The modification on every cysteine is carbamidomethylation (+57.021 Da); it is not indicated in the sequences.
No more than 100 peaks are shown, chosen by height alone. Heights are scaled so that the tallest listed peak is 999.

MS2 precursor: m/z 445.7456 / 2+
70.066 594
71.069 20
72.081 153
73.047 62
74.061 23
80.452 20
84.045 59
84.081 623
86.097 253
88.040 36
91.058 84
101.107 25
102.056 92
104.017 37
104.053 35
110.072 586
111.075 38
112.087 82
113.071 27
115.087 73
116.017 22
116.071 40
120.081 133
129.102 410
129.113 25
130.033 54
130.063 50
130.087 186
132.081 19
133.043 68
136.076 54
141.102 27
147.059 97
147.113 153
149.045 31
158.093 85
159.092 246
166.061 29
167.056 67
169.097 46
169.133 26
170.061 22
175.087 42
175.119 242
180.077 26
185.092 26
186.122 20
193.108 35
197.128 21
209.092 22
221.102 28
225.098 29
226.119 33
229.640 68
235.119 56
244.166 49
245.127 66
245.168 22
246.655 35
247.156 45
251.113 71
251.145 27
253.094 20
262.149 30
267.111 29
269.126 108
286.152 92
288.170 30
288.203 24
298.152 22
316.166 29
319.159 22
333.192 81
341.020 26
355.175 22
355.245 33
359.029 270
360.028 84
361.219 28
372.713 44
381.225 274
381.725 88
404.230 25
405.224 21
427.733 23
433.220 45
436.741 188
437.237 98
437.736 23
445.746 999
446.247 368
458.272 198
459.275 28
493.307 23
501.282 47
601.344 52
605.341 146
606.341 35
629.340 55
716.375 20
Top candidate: ERFPVSR, probability 0.99
Modified residues: none; Elemental formula: C39H63N13O11; Monoisotopic mass: 889.4770 Da; Precursor error: -0.4 ppm; Explained intensity: 48%; Bonds covered: 6 of 6; Precursor neutral mass: 889.477 Da
Matched peaks: 70.066 [imm(P)], 71.069 [imm(P) iso1], 72.081 [imm(V)], 84.045 [imm(E-H2O)], 102.056 [a1], 112.087 [imm(R-NH3)], 120.081 [imm(F)], 129.113 [imm(R)], 158.093 [y1-NH3], 175.119 [y1], 229.640 [y4^2], 245.127 [y2-NH3], 262.149 [y2], 269.126 [b2-NH3], 286.152 [b2], 361.219 [y3], 372.713 [y6-NH3^2], 381.225 [y6^2], 381.725 [y6^2 iso1], 405.224 [a3], 433.220 [b3], 436.741 [parent-H2O^2], 437.237 [parent-NH3^2], 437.736 [parent-NH3^2 iso1], 445.746 [parent^2], 446.247 [parent^2 iso1], 458.272 [y4], 459.275 [y4 iso1], 601.344 [a5], 605.341 [y5], 606.341 [y5 iso1], 629.340 [b5], 716.375 [b6]

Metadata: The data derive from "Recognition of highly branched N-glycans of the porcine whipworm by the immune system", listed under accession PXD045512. The sample analysed here came from Trichuris suis. Digestion of the proteins employed trypsin. MS/MS acquired on Q Exactive.